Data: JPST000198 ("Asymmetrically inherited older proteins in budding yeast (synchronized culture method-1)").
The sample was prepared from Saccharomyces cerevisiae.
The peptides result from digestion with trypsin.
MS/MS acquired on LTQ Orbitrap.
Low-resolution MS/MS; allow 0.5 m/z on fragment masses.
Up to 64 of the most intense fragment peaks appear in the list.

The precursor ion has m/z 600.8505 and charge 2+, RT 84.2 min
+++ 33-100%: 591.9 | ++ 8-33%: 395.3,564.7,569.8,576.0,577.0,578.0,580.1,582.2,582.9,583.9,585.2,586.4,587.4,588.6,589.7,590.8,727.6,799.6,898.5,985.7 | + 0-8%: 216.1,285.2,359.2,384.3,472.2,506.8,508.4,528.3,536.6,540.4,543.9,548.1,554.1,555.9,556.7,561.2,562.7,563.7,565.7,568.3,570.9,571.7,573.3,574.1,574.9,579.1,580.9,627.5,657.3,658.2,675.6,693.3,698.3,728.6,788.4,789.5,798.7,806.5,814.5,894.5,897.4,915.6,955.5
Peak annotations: [(216.1, "b2"), (285.2, "b3-H2O"), (591.9, "precursor-H2O²⁺"), (627.5, "y5"), (799.6, "y7"), (898.5, "y8"), (985.7, "y9")]
Peptide: NTSVTALIFTK(+6.02) [almost certain, 99%]
Modified residues: a heavy SILAC label on K11
Calculated mass: 1199.6857 Da
Mass error: +0.6 ppm
Matched intensity: 27%
Bond coverage: 4 of 10
Species: Saccharomyces cerevisiae
Precursor neutral mass: 1199.686 Da
Order not shown by the fragments: N1-T2, T5-A6, L7-K11